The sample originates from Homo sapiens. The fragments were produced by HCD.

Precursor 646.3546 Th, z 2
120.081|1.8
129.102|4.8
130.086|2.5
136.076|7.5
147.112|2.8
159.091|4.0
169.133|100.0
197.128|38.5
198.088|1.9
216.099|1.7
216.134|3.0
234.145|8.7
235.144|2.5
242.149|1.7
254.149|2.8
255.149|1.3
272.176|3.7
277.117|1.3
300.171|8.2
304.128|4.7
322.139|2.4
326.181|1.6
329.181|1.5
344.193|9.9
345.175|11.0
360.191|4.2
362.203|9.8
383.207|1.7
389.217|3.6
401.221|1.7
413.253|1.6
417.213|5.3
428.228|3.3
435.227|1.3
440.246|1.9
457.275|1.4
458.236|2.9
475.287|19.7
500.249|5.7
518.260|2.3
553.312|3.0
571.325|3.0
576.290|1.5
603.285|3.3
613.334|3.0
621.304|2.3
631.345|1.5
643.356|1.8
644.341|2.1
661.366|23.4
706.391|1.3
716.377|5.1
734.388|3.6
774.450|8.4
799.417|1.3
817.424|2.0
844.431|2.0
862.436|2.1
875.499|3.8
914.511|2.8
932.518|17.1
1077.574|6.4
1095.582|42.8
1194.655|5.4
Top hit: PVYGTIWLQSK
Assignment confidence: 99%
Modified residues: none
Molecular formula: C62H94N14O16
Calculated monoisotopic mass: 1290.6972 Da
Precursor error: -2.0 ppm
Intensity explained: 91%
From protein: Dynein axonemal intermediate chain 2 (DNAI2, Q9GZS0)
Position in protein: 265-275
Observed mass: 1290.695 Da
Fragment ions: 169.133 [a2], 1095.582 [y9], 197.128 [b2], 661.366 [y5], 475.287 [y4], 932.518 [y8], 345.175 [y3-NH3], 344.193 [y3-H2O], 362.203 [y3], 234.145 [y2], 774.450 [y6], 300.171 [internal-IW], 136.076 [Y immonium], 1077.574 [y9-H2O], 500.249 [b5-H2O], 1194.655 [y10], 417.213 [b4], 129.102 [y1-H2O], 304.128 [internal-YGT-H2O], 360.191 [b3], 159.091 [W immonium], 875.499 [y7], 272.176 [internal-IW-CO], 389.217 [a4], 428.228 [internal-WLQ], 216.134 [y2-H2O], 613.334 [b6-H2O], 458.236 [internal-GTIW], 914.511 [y8-H2O], 147.112 [y1], 130.086 [y1-NH3], 322.139 [internal-YGT], 518.260 [b5], 644.341 [y5-NH3], 817.424 [b7], 198.088 [internal-QS-H2O], 643.356 [y5-H2O], 216.099 [internal-QS], 242.149 [internal-LQ], 401.221 [internal-TIW], 383.207 [internal-TIW-H2O], 413.253 [internal-IWL], 631.345 [b6], 329.181 [internal-LQS], 457.275 [y4-H2O], 799.417 [b7-H2O], 435.227 [internal-YGTI]